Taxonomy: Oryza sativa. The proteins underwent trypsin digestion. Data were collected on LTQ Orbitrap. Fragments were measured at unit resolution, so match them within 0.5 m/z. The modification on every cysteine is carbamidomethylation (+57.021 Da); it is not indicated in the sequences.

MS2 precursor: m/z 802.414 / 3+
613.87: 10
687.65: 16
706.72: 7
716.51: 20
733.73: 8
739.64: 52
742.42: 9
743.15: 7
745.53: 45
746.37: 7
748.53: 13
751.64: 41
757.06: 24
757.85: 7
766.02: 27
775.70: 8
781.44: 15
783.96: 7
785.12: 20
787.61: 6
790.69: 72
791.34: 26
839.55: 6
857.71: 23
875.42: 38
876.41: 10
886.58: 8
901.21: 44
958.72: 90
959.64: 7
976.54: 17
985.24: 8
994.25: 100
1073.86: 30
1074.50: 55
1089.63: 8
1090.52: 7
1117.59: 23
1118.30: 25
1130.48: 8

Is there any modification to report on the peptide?
Negative.

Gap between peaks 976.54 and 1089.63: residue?
The spacing of 113.09 matches leucine or isoleucine (L/I), whose residue mass is 113.08.

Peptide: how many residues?
Number of residues: 23.

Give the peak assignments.
| m/z | ion |
|---|---|
| 613.87 | y12²⁺ |
| 687.65 | y13²⁺ |
| 716.51 | y20³⁺ |
| 742.42 | y14-H2O²⁺ |
| 745.53 | y21³⁺ |
| 751.64 | y14²⁺ |
| 757.06 | b14-H2O²⁺ |
| 766.02 | b14²⁺ |
| 857.71 | y16²⁺ or b16²⁺ |
| 875.42 | y9 |
| 876.41 | y9 iso1 |
| 901.21 | y17²⁺ |
| 958.72 | y18²⁺ |
| 976.54 | y10 |
| 985.24 | y19-H2O²⁺ |
| 994.25 | y19²⁺ |
| 1074.50 | y20²⁺ |
| 1089.63 | y11 |
| 1090.52 | y11 iso1 |
| 1117.59 | y21²⁺ |

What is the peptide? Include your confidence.
GNSCADSLVQFHLTPSALVGGFK
Assignment confidence: 99%
Not ruled out: -

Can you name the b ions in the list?
b14.

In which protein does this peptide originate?
Os07g0150500 protein (Os07g0150500, A0A0P0X339), residues 177 to 199.

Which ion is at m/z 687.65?
The ion y13²⁺ accounts for m/z 687.65: the last 13 residues (FHLTPSALVGGFK), charge 2+.

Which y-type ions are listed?
y9, y10, y11, y12, y13, y14, y17, y18, y19, y20 and y21.